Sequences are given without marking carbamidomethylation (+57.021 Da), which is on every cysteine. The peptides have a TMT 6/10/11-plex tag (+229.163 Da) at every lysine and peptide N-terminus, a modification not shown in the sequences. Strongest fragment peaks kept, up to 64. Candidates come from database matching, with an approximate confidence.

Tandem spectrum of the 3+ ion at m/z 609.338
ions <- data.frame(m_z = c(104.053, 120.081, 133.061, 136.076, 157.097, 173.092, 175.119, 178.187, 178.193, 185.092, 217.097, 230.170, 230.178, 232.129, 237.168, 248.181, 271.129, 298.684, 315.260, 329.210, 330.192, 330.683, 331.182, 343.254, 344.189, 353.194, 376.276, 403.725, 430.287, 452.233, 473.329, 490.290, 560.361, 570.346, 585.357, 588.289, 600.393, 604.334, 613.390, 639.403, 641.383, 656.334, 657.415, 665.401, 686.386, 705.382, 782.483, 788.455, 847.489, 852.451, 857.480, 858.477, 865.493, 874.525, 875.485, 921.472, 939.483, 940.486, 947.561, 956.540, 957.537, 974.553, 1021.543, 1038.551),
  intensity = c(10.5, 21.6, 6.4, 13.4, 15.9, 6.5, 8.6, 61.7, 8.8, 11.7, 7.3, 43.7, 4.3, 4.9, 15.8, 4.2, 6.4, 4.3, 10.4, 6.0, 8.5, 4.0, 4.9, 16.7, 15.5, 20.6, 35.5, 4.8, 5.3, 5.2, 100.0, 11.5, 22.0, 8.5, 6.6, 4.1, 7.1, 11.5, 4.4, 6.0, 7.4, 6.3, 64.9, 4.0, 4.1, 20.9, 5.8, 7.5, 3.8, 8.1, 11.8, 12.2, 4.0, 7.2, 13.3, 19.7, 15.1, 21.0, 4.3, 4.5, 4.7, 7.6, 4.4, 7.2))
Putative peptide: IM[Oxidation]NTFSVMPSPK - very strong
Modifications: oxidation on M2
Theoretical neutral mass: 1824.9884 Da
Explained intensity: 62%
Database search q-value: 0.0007
Observed mass: 1824.992 Da
Labelled peaks:
104.053  Imm-M
120.081  Imm-F
157.097  int(PS-CO)
185.092  int(PS)
230.170  cleaved tag
237.168  y2++
315.260  a1
329.210  y4++
343.254  b1
376.276  y1
473.329  y2
490.290  b2
560.361  y3
604.334  b3
639.403  y4-H2O
641.383  b4-CH4SO
657.415  y4
705.382  b4
788.455  y5
852.451  b5
875.485  b6-CH4SO
921.472  b6-H2O
939.483  b6
956.540  y7-H2O
957.537  y7-NH3
974.553  y7
1038.551  b7

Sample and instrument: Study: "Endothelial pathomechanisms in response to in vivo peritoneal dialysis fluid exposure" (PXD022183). Taxon: Homo sapiens. Proteolysis was carried out with trypsin. Instrument: Q Exactive, HCD.